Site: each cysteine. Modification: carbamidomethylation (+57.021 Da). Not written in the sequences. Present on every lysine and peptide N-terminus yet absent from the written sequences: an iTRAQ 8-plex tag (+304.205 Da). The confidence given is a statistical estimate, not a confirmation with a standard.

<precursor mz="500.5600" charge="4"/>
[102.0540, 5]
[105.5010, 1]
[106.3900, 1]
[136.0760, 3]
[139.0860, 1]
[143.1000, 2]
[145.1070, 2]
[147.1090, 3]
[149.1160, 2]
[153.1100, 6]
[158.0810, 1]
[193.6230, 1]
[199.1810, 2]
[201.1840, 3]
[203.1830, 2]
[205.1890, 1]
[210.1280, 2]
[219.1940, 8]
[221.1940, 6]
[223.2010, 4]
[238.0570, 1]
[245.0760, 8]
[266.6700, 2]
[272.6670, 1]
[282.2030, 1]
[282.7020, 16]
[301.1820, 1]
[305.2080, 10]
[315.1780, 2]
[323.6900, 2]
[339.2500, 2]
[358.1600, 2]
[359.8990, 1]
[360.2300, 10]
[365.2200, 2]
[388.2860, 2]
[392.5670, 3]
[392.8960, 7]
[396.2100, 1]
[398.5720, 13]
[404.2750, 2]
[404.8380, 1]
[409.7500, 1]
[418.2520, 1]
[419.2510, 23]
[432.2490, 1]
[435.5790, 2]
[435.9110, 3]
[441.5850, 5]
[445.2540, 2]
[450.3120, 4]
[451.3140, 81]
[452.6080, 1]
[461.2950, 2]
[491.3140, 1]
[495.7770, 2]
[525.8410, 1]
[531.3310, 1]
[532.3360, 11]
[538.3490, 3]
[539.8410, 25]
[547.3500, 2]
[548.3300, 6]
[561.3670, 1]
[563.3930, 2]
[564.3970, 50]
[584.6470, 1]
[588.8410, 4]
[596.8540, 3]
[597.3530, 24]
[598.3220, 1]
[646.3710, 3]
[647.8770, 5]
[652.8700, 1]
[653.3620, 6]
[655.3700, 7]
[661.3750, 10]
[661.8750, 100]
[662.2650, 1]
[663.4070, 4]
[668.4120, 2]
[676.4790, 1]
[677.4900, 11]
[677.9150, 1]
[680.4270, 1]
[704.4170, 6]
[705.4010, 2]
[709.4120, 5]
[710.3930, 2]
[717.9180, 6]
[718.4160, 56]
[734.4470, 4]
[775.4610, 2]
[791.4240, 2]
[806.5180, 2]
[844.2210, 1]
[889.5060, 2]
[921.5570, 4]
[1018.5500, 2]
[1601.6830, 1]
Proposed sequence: NLNKDELLK (99%)
Mods: only the fixed ones
Elemental formula: C68[13C]21H155N22[15N]3O25
Calculated monoisotopic mass: 1998.2242 Da
Error: -6.6 ppm
Intensity explained: 67%
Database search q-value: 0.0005
Peak labels: 102.0540 = immonium E, 245.0760 = int(DE), 282.7020 = y2²⁺, 305.2080 = whole tag, 358.1600 = int(DEL), 419.2510 = b1, 451.3140 = y1, 531.3310 = b4-NH3²⁺, 532.3360 = b2, 539.8410 = b4²⁺, 547.3500 = int(NK), 548.3300 = int(KD), 564.3970 = y2, 588.8410 = b5-NH3²⁺, 597.3530 = b5²⁺, 646.3710 = b3, 652.8700 = b6-H2O²⁺, 653.3620 = b6-NH3²⁺, 661.8750 = b6²⁺, 709.4120 = b7-H2O²⁺, 718.4160 = b7²⁺, 734.4470 = y7²⁺, 806.5180 = y4, 921.5570 = y5

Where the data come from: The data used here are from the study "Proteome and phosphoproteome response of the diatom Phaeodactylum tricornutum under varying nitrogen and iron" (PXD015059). organism=Phaeodactylum tricornutum. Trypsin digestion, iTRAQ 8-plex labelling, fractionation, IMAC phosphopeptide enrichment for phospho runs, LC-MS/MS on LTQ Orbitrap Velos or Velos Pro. Sample details: material: cells. Digestion enzyme: trypsin. Tandem mass spectra were obtained on LTQ Orbitrap Velos.